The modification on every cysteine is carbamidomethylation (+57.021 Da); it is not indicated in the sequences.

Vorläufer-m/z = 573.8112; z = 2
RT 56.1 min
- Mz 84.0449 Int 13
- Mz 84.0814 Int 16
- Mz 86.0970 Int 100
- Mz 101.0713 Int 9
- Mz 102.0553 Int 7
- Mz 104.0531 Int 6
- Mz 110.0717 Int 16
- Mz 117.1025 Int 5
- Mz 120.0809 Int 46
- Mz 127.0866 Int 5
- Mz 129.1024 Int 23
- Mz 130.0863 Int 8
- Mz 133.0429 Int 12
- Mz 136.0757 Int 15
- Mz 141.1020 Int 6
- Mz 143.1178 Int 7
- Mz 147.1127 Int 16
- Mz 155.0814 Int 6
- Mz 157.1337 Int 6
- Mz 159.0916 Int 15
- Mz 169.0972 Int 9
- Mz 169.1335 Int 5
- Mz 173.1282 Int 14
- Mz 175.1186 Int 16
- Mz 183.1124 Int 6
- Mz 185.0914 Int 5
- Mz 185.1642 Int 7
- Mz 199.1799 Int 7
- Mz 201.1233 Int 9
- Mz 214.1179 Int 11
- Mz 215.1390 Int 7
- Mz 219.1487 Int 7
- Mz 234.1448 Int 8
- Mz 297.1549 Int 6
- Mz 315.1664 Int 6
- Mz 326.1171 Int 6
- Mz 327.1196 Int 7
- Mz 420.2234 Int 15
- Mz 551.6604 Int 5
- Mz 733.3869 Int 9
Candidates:
* VNTVEAIWSK (99%)
Monoisotopic mass: 1145.6081 Da
Precursor mass error: -0.2 ppm
Bond coverage: 6 of 9
Protein's organism: Phaeocystis antarctica
Residues whose order the peaks leave open: V1-N2, E5-I7
Identified fragments:
- Mz 84.0449 Int 13 [immonium E-H2O]
- Mz 84.0814 Int 16 [immonium K-NH3]
- Mz 86.0970 Int 100 [immonium L/I]
- Mz 101.0713 Int 9 [?]
- Mz 102.0553 Int 7 [immonium E]
- Mz 104.0531 Int 6 [?]
- Mz 110.0717 Int 16 [?]
- Mz 117.1025 Int 5 [?]
- Mz 120.0809 Int 46 [?]
- Mz 127.0866 Int 5 [?]
- Mz 129.1024 Int 23 [y1-H2O]
- Mz 130.0863 Int 8 [y1-NH3]
- Mz 133.0429 Int 12 [?]
- Mz 136.0757 Int 15 [?]
- Mz 141.1020 Int 6 [?]
- Mz 143.1178 Int 7 [?]
- Mz 147.1127 Int 16 [y1]
- Mz 155.0814 Int 6 [?]
- Mz 157.1337 Int 6 [?]
- Mz 159.0916 Int 15 [immonium W]
- Mz 169.0972 Int 9 [?]
- Mz 169.1335 Int 5 [?]
- Mz 173.1282 Int 14 [?]
- Mz 175.1186 Int 16 [?]
- Mz 183.1124 Int 6 [?]
- Mz 185.0914 Int 5 [?]
- Mz 185.1642 Int 7 [?]
- Mz 199.1799 Int 7 [?]
- Mz 201.1233 Int 9 [?]
- Mz 214.1179 Int 11 [b2]
- Mz 215.1390 Int 7 [?]
- Mz 219.1487 Int 7 [?]
- Mz 234.1448 Int 8 [y2]
- Mz 297.1549 Int 6 [b3-H2O]
- Mz 315.1664 Int 6 [b3]
- Mz 326.1171 Int 6 [?]
- Mz 327.1196 Int 7 [?]
- Mz 420.2234 Int 15 [y3]
- Mz 551.6604 Int 5 [?]
- Mz 733.3869 Int 9 [y6]

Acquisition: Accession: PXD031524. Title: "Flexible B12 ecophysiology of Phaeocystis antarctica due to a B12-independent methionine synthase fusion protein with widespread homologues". Sample organism: Phaeocystis antarctica. The peptides result from digestion with trypsin. Source instrument: Q Exactive.